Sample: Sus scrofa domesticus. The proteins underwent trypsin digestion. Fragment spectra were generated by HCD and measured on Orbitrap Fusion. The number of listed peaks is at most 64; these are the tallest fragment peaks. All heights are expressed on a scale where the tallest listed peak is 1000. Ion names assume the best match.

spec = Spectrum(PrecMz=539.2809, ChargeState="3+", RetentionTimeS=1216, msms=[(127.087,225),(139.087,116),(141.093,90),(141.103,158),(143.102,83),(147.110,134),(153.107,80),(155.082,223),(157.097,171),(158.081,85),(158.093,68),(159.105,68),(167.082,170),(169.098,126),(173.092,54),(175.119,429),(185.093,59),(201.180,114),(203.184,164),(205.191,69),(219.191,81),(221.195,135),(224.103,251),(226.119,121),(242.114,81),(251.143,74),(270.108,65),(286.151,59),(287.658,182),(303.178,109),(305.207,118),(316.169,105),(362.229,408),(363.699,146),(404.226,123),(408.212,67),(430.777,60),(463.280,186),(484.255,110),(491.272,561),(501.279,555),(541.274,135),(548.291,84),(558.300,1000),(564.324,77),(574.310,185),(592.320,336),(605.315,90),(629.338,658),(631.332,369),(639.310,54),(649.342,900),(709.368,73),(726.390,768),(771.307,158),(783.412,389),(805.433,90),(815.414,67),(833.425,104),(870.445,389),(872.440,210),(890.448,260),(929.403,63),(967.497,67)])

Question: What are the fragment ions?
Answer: 127.087 GP-CO internal, 141.103 PA-CO internal, 155.082 GP internal, 157.097 PS-CO internal, 158.093 y1-NH3, 167.082 PS-H2O internal, 169.098 PA internal, 175.119 y1, 185.093 PS internal, 224.103 GPS-H2O internal, 226.119 GPA internal, 242.114 GPS internal, 251.143 y5^2, 286.151 y3-NH3, 303.178 y3, 363.699 y8^2, 404.226 y4, 463.280 a2, 484.255 y11^2, 491.272 b2, 501.279 y5, 541.274 y6-NH3, 558.300 y6, 564.324 a3, 574.310 b3-H2O, 592.320 b3, 629.338 y7, 631.332 b4-H2O, 649.342 b4, 709.368 y8-NH3, 726.390 y8, 783.412 y9, 805.433 a6, 815.414 b6-H2O, 833.425 b6, 870.445 y10, 872.440 b7-H2O, 890.448 b7, 967.497 y11

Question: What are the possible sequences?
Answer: [iTRAQ8plex]-GETGPSGPAGPTGAR (confidence 0.99)

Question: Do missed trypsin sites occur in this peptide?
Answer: It has none.